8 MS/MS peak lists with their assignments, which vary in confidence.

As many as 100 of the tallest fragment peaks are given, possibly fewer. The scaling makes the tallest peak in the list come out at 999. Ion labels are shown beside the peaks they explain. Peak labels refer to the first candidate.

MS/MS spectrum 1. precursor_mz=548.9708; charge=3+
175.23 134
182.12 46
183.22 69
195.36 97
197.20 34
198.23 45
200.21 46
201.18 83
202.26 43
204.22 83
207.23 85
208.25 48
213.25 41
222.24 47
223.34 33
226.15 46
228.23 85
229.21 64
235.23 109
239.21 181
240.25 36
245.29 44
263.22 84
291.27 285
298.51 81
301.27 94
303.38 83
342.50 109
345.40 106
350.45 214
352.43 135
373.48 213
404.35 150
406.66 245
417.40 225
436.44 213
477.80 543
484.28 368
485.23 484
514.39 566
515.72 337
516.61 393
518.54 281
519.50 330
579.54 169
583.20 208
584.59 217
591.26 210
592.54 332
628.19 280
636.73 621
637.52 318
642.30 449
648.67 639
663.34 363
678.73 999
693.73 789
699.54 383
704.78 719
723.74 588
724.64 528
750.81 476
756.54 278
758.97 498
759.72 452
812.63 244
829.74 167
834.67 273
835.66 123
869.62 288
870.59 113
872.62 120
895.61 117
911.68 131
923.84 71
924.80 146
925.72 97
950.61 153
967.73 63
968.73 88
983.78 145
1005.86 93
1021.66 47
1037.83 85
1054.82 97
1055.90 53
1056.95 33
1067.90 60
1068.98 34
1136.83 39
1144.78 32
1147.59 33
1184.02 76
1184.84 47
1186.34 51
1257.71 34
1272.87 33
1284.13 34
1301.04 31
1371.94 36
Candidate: no peptide assigned

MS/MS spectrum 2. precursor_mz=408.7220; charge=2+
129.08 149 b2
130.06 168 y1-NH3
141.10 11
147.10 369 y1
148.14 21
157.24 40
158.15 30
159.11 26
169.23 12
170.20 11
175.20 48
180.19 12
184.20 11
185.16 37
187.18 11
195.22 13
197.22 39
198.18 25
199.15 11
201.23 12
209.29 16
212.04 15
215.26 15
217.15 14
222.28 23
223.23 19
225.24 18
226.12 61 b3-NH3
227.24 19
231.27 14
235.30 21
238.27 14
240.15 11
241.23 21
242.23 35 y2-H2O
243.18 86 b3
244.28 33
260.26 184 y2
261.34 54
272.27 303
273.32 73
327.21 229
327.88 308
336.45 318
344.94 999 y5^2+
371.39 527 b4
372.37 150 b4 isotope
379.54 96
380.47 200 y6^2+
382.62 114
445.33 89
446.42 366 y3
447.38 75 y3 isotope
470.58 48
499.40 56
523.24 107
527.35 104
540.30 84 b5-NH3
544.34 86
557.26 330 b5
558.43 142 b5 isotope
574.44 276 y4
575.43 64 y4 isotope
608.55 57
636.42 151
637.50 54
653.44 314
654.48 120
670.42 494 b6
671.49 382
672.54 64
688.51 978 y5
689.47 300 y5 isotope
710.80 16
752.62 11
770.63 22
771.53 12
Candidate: GANQWIK (95%)

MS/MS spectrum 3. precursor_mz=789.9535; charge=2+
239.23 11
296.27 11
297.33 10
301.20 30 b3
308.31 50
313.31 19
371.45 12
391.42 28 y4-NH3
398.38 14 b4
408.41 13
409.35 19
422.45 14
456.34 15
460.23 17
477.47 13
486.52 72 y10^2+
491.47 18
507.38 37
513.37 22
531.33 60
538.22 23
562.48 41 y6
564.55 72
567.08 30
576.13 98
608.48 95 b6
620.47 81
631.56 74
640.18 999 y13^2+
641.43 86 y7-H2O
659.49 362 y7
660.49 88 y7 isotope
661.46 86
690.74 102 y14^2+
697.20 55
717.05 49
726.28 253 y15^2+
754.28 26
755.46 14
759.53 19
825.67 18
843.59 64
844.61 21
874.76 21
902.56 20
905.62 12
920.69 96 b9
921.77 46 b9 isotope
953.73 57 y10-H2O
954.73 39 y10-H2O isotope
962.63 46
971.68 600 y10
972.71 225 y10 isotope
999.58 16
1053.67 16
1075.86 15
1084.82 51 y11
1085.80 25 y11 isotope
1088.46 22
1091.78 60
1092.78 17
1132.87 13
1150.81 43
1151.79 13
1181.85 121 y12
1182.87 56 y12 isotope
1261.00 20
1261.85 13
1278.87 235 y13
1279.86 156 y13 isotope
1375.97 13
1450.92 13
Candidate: KATPPIPSKPPGGFGK (99%)

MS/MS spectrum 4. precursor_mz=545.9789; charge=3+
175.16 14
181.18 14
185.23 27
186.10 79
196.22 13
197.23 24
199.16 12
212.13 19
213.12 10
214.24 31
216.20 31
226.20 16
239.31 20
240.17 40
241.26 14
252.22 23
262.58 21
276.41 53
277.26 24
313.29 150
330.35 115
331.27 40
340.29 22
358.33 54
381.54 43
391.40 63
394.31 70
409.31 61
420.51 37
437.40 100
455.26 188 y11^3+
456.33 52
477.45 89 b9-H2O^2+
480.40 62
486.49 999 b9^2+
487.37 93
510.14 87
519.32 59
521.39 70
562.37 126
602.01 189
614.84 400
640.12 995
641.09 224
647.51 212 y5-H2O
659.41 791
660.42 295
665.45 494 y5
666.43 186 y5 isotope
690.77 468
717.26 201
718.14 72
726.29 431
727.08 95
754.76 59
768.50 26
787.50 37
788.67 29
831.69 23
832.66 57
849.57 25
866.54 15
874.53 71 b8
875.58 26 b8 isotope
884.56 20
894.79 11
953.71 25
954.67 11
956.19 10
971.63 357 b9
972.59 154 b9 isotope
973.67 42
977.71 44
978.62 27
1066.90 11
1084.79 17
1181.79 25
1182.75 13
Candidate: VSSFPSIRPIYLTR (35%)

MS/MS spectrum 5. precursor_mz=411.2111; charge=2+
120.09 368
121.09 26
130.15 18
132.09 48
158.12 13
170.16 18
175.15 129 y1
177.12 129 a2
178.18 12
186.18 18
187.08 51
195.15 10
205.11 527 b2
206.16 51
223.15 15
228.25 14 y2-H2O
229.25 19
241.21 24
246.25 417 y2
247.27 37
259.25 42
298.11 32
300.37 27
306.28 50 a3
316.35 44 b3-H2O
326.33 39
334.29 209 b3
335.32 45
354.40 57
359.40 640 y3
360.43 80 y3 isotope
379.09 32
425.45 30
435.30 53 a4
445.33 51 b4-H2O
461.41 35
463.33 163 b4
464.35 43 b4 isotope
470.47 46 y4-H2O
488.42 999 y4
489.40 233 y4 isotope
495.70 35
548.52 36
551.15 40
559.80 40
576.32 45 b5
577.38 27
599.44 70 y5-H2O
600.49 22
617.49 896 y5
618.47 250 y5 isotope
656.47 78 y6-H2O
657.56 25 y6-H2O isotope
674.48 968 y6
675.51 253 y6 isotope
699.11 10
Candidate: FGEEIAR (98%)

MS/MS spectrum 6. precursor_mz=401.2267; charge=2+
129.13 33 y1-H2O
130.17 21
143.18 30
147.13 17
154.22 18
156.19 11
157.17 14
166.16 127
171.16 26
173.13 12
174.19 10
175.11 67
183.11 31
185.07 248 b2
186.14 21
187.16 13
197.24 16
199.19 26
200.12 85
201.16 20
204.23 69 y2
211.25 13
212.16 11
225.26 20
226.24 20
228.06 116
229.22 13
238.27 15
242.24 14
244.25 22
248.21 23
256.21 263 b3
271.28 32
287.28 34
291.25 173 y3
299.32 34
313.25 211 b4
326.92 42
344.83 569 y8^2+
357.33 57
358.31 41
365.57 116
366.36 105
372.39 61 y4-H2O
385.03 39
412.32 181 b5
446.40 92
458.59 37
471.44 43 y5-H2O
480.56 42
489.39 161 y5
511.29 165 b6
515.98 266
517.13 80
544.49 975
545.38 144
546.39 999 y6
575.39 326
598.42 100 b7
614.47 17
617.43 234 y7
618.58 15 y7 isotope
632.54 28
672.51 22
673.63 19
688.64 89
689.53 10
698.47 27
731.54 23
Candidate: [Acetyl]-AAAGVVSGK (99%)

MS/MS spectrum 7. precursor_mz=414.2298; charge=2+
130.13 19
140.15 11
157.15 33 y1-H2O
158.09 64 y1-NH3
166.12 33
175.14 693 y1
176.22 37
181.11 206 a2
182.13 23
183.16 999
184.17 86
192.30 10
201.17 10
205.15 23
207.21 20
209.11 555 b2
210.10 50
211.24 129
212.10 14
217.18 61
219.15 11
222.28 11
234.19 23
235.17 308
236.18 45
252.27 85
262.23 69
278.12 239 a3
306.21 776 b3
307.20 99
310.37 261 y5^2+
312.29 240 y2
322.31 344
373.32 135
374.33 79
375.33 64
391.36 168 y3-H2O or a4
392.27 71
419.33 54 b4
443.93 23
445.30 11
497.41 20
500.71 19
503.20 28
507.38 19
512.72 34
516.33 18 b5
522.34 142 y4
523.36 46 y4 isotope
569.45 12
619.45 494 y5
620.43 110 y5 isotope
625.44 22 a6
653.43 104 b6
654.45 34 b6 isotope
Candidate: [Gln->pyro-Glu]-QPPLPHR (55%)

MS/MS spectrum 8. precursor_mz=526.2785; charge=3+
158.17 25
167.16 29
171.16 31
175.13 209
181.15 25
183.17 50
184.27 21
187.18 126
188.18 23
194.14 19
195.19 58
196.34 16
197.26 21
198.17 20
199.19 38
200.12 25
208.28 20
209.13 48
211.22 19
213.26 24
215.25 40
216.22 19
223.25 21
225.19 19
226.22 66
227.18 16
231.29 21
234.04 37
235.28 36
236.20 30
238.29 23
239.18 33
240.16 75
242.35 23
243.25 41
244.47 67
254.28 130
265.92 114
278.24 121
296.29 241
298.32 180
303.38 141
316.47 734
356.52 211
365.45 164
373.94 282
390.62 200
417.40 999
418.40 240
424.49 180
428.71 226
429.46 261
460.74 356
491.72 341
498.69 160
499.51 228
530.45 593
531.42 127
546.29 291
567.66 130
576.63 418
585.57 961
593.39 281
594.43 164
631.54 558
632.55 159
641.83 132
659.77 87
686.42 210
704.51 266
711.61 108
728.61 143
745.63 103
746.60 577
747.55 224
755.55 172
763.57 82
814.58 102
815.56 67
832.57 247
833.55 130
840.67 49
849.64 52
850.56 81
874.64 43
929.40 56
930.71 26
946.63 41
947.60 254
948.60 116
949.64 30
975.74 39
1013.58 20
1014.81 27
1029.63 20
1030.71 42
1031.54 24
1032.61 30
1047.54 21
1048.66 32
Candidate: unidentified

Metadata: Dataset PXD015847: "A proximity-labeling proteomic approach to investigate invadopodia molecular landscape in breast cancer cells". The sample originates from Homo sapiens. BioID proximity biotinylation was used to map the in-cell neighbours of the invadopodia protein Tks5 in MDA-MB-231 breast cancer cells seeded on gelatin. Biotinylated proteins captured from cells expressing full-length Tks5-BirA*, PX-domain-deleted Tks5-BirA* (short form, not localized to invadopodia) or BirA* alone were compared by label-free quantification, with biological duplicates each injected three times. Digestion protease: trypsin. Recorded on LTQ Orbitrap Velos. Fragments were measured at unit resolution, so match them within 0.5 m/z.